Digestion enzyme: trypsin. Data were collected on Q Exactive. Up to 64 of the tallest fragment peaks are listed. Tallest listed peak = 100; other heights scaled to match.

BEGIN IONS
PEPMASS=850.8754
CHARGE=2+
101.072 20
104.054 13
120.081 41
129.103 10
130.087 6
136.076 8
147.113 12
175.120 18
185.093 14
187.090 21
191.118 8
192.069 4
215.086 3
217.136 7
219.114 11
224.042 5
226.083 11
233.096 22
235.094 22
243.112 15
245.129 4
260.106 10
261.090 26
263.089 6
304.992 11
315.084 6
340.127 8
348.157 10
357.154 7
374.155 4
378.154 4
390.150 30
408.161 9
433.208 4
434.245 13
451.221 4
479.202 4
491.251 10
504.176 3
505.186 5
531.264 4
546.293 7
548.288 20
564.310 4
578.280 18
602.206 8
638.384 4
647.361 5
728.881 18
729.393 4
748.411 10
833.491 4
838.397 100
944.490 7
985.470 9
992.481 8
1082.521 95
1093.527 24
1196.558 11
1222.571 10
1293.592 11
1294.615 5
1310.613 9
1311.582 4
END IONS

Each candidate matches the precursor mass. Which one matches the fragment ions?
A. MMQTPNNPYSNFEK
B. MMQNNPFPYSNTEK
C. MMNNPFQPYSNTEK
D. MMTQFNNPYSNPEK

B fits best. How many b and y ions does each candidate match? 3 for A, 10 for B, 5 for C and 2 for D.

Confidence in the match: 99%
Fragment annotation: 101.072 [immonium Q]; 104.054 [immonium M]; 120.081 [immonium F]; 129.103 [y1-18]; 130.087 [y1-17]; 136.076 [immonium Y]; 147.113 [y1]; 217.136 [internal PF-28]; 235.094 [a2]; 245.129 [internal PF]; 260.106 [internal MQ]; 263.089 [b2]; 348.157 [internal PYS]; 357.154 [internal QNN]; 491.251 [y4]; 505.186 [b4]; 578.280 [y5]; 602.206 [b5-17]; 838.397 [y7]; 985.470 [y8]; 1082.521 [y9]; 1196.558 [y10]; 1293.592 [y11-17]; 1310.613 [y11]